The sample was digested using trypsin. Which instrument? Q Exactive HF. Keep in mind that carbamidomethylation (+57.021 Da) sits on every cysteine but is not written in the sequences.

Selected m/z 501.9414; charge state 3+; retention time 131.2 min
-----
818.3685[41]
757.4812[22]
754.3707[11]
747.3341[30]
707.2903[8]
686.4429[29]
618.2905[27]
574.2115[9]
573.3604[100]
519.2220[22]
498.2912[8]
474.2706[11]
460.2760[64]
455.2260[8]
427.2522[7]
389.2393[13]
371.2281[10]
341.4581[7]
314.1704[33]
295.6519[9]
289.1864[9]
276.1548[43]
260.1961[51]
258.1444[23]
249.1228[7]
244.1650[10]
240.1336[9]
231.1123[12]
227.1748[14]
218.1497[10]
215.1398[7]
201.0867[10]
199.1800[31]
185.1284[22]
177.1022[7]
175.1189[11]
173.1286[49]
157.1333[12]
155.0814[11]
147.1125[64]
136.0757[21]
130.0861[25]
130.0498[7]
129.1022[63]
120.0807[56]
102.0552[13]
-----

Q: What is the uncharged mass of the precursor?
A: Take the m/z, subtract 1.00728, multiply what remains by 3, and you get 1502.802 Da.

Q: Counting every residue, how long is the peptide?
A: Number of residues: 14.

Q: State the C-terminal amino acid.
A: K, lysine.

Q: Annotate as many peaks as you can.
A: 147.1125 = y(1)+ +K, 260.1961 = y(2)+ +L, 389.2393 = y(3)+ +E, 460.2760 = y(4)+ +A, 573.3604 = y(5)+ +I, 686.4429 = y(6)+ +I, 757.4812 = y(7)+ +A, 519.2220 = b(5)+, 618.2905 = b(6)+ +V, 747.3341 = b(7)+ +E, 818.3685 = b(8)+ +A, 129.1022 = y(1)-H2O+, 130.0861 = y(1)-NH3+, 371.2281 = y(3)-H2O+, 455.2260 = b(5)-CH4SO+, 754.3707 = b(8)-CH4SO+, 157.1333 = internal AI-CO, 185.1284 = internal AI, 199.1800 = internal II-CO, 201.0867 = internal EA, 227.1748 = internal II, 314.1704 = internal EAI, 427.2522 = internal EAII, 102.0552 = immonium E

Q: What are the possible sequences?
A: GM[+15.9949]DKAVEAIIAELK [99%]

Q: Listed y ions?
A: y1, y2, y3, y4, y5, y6 and y7.